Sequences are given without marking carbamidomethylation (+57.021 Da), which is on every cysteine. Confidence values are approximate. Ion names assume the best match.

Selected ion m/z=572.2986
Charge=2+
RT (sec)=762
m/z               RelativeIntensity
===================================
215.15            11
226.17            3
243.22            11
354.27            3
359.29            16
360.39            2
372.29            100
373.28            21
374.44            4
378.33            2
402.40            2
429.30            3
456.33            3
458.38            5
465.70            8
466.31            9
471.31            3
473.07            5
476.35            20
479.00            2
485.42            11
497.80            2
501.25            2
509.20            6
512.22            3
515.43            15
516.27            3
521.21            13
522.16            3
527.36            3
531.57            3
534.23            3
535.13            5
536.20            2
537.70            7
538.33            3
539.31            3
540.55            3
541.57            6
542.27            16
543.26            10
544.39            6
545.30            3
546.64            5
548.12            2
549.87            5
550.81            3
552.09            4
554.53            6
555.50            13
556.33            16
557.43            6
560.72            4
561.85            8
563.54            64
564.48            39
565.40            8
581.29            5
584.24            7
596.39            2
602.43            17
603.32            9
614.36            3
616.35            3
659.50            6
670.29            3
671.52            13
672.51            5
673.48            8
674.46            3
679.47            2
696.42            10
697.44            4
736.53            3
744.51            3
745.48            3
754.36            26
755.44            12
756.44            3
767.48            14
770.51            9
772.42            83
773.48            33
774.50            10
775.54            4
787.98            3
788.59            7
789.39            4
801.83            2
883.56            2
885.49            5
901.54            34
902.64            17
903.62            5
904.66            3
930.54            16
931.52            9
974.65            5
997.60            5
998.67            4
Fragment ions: 485.42 y4, 542.27 y5, 671.52 y6, 901.54 y8, 243.22 b2, 602.43 b5, 997.60 b9, 883.56 y8-H2O, 584.24 b5-H2O, 754.36 b7-H2O, 215.15 a2, 372.29 y3 or b3, 772.42 y7 or b7, 563.54 prec-H2O++, 672.51 y6 M+1, 902.64 y8 M+1
Likeliest peptide: LEETEGIPQK
Est. probability: 0.99
Alternatives: n/a
PTMs: none | Chemical formula: C49H82N12O19 | Monoisotopic mass: 1142.5819 Da | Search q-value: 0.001 | From protein: Ubiquitin-like_protein (LINF_340026400, A0A6L0XQB1) | Order taken from the database: L1-E2, E3-T4, I7-Q9

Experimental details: Sample organism: Leishmania infantum. Affinity purification–mass spectrometry was used to define the interactomes of the Cullin-1-RING ligase components SKP1 and CUL1 in Leishmania infantum promastigotes. Lines expressing endogenously tagged 3xmyc-mCherry::SKP1 or 3xmyc-mCherry::CUL1 (three replicates each) were immunoprecipitated with anti-myc beads and compared to the untagged parental Cas9 T7 line (two replicates) as a negative control. Promastigote NP-40 lysates (20 mg protein) immunoprecipitated with anti-myc beads, on-bead trypsin digestion, C18 StageTip desalting; EASY-nLC PicoFrit C18 65 min gradient, Orbitrap Velos DDA top20 CID; Proteome Discoverer/Sequest. Recorded for this sample: material: promastigote cells; genotype: 3xmyc-mCherry::CUL1 tagged; treatment: anti-myc pull-down, bait CUL1; extract: anti-myc immunoprecipitate, on-bead tryptic digest. The protein sample was treated with trypsin for digestion. Fragmentation: CID; instrument: LTQ Orbitrap Velos. The fragment scans are low resolution (about ±0.5 m/z).